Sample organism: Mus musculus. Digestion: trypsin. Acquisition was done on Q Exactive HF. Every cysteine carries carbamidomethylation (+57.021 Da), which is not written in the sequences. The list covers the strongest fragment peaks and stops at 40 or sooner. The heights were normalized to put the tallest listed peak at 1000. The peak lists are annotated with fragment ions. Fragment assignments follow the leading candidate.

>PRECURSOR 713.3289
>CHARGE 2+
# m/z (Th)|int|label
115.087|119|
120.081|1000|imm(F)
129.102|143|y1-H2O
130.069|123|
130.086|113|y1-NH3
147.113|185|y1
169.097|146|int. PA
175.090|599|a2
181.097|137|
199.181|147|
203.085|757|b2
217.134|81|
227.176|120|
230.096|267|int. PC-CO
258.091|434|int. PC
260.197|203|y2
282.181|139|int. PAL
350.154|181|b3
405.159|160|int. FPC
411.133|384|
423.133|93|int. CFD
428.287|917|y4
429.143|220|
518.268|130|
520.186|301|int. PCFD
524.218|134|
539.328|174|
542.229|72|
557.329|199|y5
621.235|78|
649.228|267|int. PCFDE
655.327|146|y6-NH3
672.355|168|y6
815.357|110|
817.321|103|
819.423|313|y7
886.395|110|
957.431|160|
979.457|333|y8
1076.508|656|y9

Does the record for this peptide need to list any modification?
No.

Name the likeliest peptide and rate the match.
MAFPCFDEPALK
Match confidence: 99%

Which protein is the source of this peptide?
Endoplasmic reticulum aminopeptidase 1 (Erap1, Q9EQH2), residues 178 to 189 (not unique: other genes encoding it, 1).